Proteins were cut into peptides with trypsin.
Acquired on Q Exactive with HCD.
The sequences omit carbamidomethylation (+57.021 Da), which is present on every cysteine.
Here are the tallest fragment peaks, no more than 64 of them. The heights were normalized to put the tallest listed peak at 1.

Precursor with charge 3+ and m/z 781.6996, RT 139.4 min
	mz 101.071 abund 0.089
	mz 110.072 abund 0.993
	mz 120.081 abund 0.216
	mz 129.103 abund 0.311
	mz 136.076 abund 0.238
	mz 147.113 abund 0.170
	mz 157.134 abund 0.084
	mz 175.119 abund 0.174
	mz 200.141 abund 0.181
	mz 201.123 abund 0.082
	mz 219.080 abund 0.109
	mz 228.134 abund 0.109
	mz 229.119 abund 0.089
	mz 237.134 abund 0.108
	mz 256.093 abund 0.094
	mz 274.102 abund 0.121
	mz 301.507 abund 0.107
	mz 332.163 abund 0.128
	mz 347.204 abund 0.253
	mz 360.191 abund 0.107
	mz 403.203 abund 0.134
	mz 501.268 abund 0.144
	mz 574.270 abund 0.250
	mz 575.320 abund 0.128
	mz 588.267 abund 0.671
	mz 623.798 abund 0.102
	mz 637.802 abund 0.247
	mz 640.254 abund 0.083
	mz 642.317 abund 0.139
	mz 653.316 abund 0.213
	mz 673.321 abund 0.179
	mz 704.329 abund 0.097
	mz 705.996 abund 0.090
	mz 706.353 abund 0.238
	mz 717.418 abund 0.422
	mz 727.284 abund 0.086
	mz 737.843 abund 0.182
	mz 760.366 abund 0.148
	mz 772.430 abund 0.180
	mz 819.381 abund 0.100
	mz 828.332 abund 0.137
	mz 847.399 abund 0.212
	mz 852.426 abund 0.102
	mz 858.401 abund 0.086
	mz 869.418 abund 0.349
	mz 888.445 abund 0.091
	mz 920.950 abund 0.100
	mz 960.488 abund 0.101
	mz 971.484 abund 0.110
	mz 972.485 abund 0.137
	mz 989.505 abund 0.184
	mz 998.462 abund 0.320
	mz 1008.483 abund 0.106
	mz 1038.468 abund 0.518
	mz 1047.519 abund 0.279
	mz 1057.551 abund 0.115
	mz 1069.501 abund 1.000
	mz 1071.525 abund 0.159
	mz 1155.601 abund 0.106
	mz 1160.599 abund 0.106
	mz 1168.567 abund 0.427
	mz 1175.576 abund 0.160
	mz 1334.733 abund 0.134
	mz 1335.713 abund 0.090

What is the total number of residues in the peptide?
20 residues.

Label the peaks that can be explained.
175.12,y1 +R
347.20,y3 +TA
575.32,y5 +LD
706.35,y6 +M
869.42,y7 +Y
998.46,y8 +E
1069.50,y9 +A
1168.57,y10 +V
653.32,y11^2+ +H
852.43,y15^2+
920.95,y16^2+ +H
229.12,b2 +LD
640.25,b5 +NCH
727.28,b6 +S
828.33,b7 +T
1038.47,b9 +PI
588.27,b10^2+ +H
637.80,b11^2+ +V
673.32,b12^2+ +A
737.84,b13^2+ +E
819.38,b14^2+ +Y
201.12,a2
237.13,int(HV)
110.07,imm H
136.08,imm Y

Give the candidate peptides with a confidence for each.
LDNCHSTPIHVAEYMLDTAR
Confidence: 0.99
Another precursor seems to contribute: DSALWTALQASENR (2+), giving b3 274.10, y6 704.33, y9 989.51, y10 1175.58